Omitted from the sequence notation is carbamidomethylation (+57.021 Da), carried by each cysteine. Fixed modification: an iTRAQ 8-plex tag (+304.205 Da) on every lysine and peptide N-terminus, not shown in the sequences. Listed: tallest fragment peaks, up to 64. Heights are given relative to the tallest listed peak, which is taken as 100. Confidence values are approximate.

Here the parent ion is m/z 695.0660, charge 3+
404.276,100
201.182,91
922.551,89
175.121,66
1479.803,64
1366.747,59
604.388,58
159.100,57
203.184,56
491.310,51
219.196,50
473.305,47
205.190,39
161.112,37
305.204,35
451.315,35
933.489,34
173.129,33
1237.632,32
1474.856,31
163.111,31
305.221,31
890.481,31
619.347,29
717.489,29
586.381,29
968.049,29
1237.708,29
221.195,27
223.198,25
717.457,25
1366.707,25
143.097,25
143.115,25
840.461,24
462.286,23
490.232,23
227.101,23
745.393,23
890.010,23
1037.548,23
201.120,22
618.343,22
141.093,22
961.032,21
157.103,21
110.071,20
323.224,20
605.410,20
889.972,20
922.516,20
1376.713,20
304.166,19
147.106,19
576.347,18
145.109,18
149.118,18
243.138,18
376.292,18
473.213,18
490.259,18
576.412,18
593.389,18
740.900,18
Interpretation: VSILESLDKWER, confident
Theoretical neutral mass: 2082.1935 Da
Mass error: -8.3 ppm
Share of listed intensity explained: 37%
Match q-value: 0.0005
Protein: cAMP-dependent protein kinase type I-alpha regulatory subunit (PRKAR1A, A0ABI7X114)
Organism: Felis catus
Measured neutral mass: 2082.176 Da
Marked peaks: {"y1": 175.12, "y2": 304.17, "y3": 490.23, "y4": 922.55, "y5": 1037.55, "y7": 1237.71, "y7++": 619.35, "y8": 1366.71, "y9": 1479.80, "y11++": 840.46, "b1": 404.28, "b2": 491.31, "b3": 604.39, "b4": 717.49, "y3-NH3": 473.21, "b2-H2O": 473.31, "b3-H2O": 586.38, "a1": 376.29, "a3": 576.41}

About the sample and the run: Taxon: Felis catus. The sample: time: 7 days post-infection. Protease used: trypsin. Measured on TripleTOF 5600.